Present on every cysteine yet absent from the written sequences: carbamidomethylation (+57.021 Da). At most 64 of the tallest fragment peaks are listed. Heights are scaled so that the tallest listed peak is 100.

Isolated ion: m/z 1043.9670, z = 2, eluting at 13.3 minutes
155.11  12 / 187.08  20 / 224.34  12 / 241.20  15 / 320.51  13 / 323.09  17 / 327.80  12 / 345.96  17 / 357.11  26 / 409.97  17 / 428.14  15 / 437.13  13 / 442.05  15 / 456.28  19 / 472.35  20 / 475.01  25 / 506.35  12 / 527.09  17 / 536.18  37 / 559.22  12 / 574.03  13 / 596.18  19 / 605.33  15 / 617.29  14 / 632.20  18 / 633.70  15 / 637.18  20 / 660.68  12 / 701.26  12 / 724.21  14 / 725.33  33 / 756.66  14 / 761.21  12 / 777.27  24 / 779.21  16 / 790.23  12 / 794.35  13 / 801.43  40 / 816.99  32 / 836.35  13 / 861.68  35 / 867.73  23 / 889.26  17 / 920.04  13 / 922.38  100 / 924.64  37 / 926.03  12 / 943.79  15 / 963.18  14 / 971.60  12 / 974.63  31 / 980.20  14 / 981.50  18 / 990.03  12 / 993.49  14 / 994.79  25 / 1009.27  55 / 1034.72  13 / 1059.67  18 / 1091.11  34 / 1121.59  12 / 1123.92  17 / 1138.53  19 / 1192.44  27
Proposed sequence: DAVSTASESTESPTSTSSQSK [strong]
Elemental formula: C81H135N23O41; Theoretical neutral mass: 2085.9186 Da; Explained intensity: 26%; Cleavages seen: 9 of 20; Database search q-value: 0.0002; From protein: Biorientation defective 1, isoform E (BOD1, A0A0B4KHZ9); Position in protein: 568-588; Measured neutral mass: 2085.919 Da
What each peak is:
922.38,y(9)
1009.27,y(10)
536.18,y(5)
637.18,y(6)
187.08,b(2)
1138.53,y(11)
456.28,b(5)-18
632.20,b(7)
527.09,b(6)-18
724.21,y(7)
761.21,b(8)

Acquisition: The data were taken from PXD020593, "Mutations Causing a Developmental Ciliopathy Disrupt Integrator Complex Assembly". Species in the dataset: Drosophila melanogaster and Homo sapiens. The sample: strain: S2. Proteolytic enzyme: trypsin. Mass spectrometer: Orbitrap Fusion. Fragment tolerance: 0.5 m/z.